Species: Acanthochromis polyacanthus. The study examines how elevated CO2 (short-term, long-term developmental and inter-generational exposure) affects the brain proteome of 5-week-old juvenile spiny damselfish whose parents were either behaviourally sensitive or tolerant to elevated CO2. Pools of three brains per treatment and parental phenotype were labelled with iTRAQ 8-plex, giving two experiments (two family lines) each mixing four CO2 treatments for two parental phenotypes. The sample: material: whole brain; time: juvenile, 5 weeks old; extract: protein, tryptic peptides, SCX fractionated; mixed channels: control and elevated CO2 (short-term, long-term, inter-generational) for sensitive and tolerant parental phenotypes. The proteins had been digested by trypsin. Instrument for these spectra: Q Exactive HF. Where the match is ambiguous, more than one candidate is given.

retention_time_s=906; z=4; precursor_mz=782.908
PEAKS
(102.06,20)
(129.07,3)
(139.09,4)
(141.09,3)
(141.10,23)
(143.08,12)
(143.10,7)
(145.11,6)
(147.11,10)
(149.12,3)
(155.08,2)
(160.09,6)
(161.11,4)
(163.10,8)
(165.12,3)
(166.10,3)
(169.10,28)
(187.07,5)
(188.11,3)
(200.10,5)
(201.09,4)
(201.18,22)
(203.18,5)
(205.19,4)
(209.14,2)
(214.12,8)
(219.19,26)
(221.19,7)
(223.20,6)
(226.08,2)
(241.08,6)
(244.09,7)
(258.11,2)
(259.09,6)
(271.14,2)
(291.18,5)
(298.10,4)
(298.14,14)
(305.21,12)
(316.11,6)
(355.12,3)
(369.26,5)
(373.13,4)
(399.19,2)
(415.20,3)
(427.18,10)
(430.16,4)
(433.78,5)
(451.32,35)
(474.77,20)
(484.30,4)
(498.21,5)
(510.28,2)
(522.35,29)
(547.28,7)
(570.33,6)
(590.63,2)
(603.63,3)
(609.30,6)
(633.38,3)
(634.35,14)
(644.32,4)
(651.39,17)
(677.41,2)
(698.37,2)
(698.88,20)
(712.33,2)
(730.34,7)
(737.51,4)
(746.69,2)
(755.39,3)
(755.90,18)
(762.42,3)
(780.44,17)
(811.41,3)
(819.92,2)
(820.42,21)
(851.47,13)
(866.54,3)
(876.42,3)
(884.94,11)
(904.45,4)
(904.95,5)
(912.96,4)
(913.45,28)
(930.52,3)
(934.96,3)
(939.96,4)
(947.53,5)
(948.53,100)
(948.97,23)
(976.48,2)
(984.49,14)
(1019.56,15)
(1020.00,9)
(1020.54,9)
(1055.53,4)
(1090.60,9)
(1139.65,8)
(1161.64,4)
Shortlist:
  (itraq8)-K(itraq8)ETGDGAENEEGAAAAAPAEEAK(itraq8) (firm)
Modified residues: an iTRAQ 8-plex tag on the N-terminus, an iTRAQ 8-plex tag on K1 and an iTRAQ 8-plex tag on K23
Formula: C110[13C]21H214N35[15N]3O49
Calculated mass: 3127.6037 Da
Explained intensity: 75%
Species: Acanthochromis polyacanthus
Observed mass: 3127.603 Da
Order not fixed by the main ion series: G4-D5, G6-A7
Assigned peaks:
m/z 102.06: imm. E
m/z 129.07: GA internal
m/z 141.10: AP-CO internal
m/z 143.08: AA internal
m/z 169.10: AP internal
m/z 187.07: EG internal
m/z 200.10: GAA internal
m/z 201.09: AE internal
m/z 214.12: AAA internal
m/z 226.08: EN-H2O internal
m/z 241.08: EE-H2O internal
m/z 244.09: EN internal
m/z 258.11: GAE internal
m/z 259.09: EE internal
m/z 271.14: GAAA internal
m/z 298.10: EEG-H2O internal
m/z 298.14: PAE internal
m/z 305.21: whole tag
m/z 316.11: EEG internal
m/z 355.12: ENE-H2O internal
m/z 369.26: b1++
m/z 373.13: ENE internal
m/z 427.18: PAEE internal
m/z 430.16: NEEG internal
m/z 433.78: b2++
m/z 451.32: y1
m/z 474.77: y6++
m/z 484.30: b3++
m/z 498.21: PAEEA internal
m/z 510.28: y7++
m/z 522.35: y2
m/z 570.33: b5++
m/z 633.38: y3-H2O
m/z 634.35: b7++
m/z 651.39: y3
m/z 698.88: b8++
m/z 737.51: b1
m/z 755.90: b9++
m/z 780.44: y4
m/z 811.41: b10-H2O++
m/z 820.42: b10++
m/z 851.47: y5
m/z 876.42: b11-NH3++
m/z 884.94: b11++
m/z 904.45: b12-H2O++
m/z 904.95: b12-NH3++
m/z 913.45: b12++
m/z 930.52: y6-H2O
m/z 939.96: b13-H2O++
m/z 948.53: y6
m/z 948.97: b13++
m/z 984.49: b14++
m/z 1019.56: y7
m/z 1020.00: b15++
m/z 1055.53: b16++
m/z 1090.60: y8
m/z 1139.65: b5
m/z 1161.64: y9